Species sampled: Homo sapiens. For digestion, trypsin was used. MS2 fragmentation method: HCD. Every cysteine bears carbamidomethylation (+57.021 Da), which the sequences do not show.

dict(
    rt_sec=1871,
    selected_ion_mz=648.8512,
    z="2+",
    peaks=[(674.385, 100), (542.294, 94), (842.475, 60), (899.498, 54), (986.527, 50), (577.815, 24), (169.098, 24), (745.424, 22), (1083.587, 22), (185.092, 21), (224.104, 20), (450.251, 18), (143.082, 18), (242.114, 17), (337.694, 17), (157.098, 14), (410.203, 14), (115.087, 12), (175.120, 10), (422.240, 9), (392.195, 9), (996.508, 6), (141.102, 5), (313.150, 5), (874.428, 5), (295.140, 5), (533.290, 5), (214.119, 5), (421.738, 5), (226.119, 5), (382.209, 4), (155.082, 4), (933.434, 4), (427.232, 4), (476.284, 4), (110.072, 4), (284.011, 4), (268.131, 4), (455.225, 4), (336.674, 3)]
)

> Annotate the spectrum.
y1 = 175.120; y4 = 476.284; y6 = 674.385; y7 = 745.424; y8 = 842.475; y8++ = 421.738; y9 = 899.498; y9++ = 450.251; y10 = 986.527; y11 = 1083.587; y11++ = 542.294; y12++ = 577.815; b2 = 143.082; b3 = 214.119; b6 = 455.225; y11-H2O++ = 533.290; a2 = 115.087; a6 = 427.232; internal AP-CO = 141.102; internal GP = 155.082; internal PS-CO = 157.098; internal AP = 169.098; internal PS = 185.092; internal PSG-H2O = 224.104; internal GPA = 226.119; internal PSG = 242.114; internal APSG = 313.150; internal PSGPA = 410.203

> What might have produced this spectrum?
AAAPSGPAPTTSIR
Conf.: near certain, 99%

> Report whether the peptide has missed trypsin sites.
Missed cleavages: none.

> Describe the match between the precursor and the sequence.
Since the calculated m/z is 648.8490, the error works out to +3.5 ppm.